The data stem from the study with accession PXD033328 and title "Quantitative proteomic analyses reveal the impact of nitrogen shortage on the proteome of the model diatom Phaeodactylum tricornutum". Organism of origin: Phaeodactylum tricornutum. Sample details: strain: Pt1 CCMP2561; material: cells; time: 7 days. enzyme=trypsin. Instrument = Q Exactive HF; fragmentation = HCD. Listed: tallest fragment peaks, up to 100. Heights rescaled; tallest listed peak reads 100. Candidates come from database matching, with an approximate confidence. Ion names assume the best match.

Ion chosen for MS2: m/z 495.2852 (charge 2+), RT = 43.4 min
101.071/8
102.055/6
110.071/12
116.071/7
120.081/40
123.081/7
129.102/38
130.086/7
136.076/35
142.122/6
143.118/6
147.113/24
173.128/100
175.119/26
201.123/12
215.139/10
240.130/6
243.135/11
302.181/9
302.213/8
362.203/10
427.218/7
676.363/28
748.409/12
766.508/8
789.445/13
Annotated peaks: y1 = 147.113, y4 = 362.203, y7 = 676.363, y8 = 789.445, b2 = 201.123, y1-H2O = 129.102, y1-NH3 = 130.086, a2 = 173.128, imm Q = 101.071
Leading candidate: SIISQVTGGK
How sure: probable
PTMs: none; Calculated mass: 988.5553 Da; Error: +0.5 ppm; Intensity explained: 53%; Protein: Cytochrome c-553 (pet J, Q8GTB5); Position in protein: 93-102; Order taken from the database: S1-I2, S4-V6, T7-G9